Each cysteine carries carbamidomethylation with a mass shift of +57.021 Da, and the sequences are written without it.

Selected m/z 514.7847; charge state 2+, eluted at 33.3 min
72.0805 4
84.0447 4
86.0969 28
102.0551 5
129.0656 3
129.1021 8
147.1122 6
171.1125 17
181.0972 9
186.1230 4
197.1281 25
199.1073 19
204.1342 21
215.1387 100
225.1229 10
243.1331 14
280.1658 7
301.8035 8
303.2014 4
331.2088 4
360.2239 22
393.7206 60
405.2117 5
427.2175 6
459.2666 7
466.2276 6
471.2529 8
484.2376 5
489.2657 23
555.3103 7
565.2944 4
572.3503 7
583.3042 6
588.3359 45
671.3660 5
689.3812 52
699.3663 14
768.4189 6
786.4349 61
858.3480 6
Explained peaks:
ion	m/z
y1	147.1122
y2	204.1342
y3	303.2014
y4	360.2239
y5	489.2657
y6	588.3359
y7	689.3812
y8	786.4349
y8++	393.7206
b2	243.1331
y1-H2O	129.1021
y2-H2O	186.1230
y5-H2O	471.2529
y7-H2O	671.3660
y8-H2O	768.4189
b2-H2O	225.1229
a1	102.0551
a2	215.1387
internal-PT-CO	171.1125
internal-PT-H2O	181.0972
internal-PT	199.1073
internal-PTVE	427.2175
internal-PTVEG	484.2376
internal-PTVEGV	583.3042
V immonium	72.0805
E-H2O immonium	84.0447
L/I immonium	86.0969
Peptide candidates:
- ELPTVEGVGK [0.99]
Mass error: -0.1 ppm; Share of listed intensity explained: 84%; Cleavages seen: 8 of 9; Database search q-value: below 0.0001; Species: Sordaria macrospora; Observed mass: 1027.555 Da; Residues the ladder does not order: E1-L2

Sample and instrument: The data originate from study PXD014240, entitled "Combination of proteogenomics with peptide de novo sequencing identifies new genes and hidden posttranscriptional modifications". Taxonomy: Sordaria macrospora. Experimental condition: strain: R19027 (wild type); genotype: wild type; genome: PRJNA391581; material: mycelium; time: 7 days; medium: BMM liquid medium; method: trypsin digestion, pH 8. The digest was prepared with trypsin.